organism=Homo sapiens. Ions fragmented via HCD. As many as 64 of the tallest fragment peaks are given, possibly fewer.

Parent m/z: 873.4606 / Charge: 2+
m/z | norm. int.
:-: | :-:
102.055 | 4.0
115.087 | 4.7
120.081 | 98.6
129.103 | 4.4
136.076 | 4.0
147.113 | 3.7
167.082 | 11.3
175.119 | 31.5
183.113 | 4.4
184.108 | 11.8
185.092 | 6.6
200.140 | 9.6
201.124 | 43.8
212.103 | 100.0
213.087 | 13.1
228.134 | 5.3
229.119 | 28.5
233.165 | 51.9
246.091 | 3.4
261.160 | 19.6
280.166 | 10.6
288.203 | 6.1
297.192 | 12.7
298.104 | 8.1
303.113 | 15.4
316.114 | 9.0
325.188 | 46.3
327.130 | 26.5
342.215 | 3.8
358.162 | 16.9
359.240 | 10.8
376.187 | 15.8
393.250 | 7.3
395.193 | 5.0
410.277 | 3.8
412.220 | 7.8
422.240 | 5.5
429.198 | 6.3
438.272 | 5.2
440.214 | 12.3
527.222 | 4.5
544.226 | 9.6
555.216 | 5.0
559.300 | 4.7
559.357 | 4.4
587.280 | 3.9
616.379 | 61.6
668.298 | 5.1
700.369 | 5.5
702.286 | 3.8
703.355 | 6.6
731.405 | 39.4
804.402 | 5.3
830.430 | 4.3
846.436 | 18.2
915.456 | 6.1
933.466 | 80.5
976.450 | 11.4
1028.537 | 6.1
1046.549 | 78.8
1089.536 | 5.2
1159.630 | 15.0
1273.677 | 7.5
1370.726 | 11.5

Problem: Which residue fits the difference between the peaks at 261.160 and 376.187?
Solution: The gap amounts to 115.027; the matching residue is aspartate (D) at residue mass 115.027.

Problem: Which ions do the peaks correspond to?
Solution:
175.119	y_1 +R
288.203	y_2 +L
359.240	y_3 +A
559.357	y_5 +TV
616.379	y_6 +G
731.405	y_7 +D
846.436	y_8 +D
933.466	y_9 +S
1046.549	y_10 +L
1159.630	y_11 +I
1273.677	y_12 +N
1370.726	y_13 +P
261.160	b_2 +FL
376.187	b_3 +D
587.280	b_5 +PN
700.369	b_6 +I
342.215	y_3-NH3
915.456	y_9-H2O
1028.537	y_10-H2O
233.165	a_2
183.113	int(LS-H2O)
184.108	int(PN-CO)
185.092	int(DP-CO)
200.140	int(NI-CO)
201.124	int(LS)
212.103	int(PN)
213.087	int(DP)
228.134	int(NI)
229.119	int(LD)
325.188	int(PNI)
327.130	int(DPN)
438.272	int(PNIL)
440.214	int(LDPN)
120.081	F immonium

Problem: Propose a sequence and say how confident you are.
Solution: FLDPNILSDDGTVALR - high

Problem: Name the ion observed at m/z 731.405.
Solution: You are looking at y_7 at m/z 731.405, which corresponds to the last 7 residues (DGTVALR), charge 1+.

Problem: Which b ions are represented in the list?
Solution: b2, b3, b5 and b6.

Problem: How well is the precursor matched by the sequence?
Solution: theoretical_mz=873.4571; error=+4.1 ppm.

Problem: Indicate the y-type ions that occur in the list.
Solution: y1, y2, y3, y5, y6, y7, y8, y9, y10, y11, y12 and y13.